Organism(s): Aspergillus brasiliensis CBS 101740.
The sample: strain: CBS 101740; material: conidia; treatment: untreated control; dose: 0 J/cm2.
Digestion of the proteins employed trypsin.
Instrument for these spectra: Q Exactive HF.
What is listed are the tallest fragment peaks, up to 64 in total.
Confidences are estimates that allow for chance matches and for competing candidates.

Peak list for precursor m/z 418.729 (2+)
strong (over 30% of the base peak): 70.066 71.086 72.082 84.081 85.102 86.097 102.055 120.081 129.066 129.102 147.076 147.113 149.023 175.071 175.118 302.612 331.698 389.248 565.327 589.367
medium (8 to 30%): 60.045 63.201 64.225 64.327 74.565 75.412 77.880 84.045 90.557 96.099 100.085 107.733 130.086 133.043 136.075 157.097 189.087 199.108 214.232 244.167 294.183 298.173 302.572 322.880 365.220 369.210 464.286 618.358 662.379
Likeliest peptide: SSPTVAFK - 99%
Formula: C38H61N9O12; Source protein: MHD domain-containing protein (ASPBRDRAFT_53717, A0A1L9UPM9); Protein positions: 660-667; Organism: Aspergillus brasiliensis; Observed mass: 835.443 Da; Residues whose order the peaks leave open: none
Interpreted peaks:
* 60.05 = a1
* 70.07 = imm(P)
* 72.08 = imm(V)
* 84.08 = imm(K-NH3)
* 120.08 = imm(F)
* 129.10 = y1-H2O
* 130.09 = y1-NH3
* 147.08 = a2
* 147.11 = y1
* 175.07 = b2
* 294.18 = y2
* 331.70 = y6++
* 365.22 = y3
* 464.29 = y4
* 565.33 = y5
* 662.38 = y6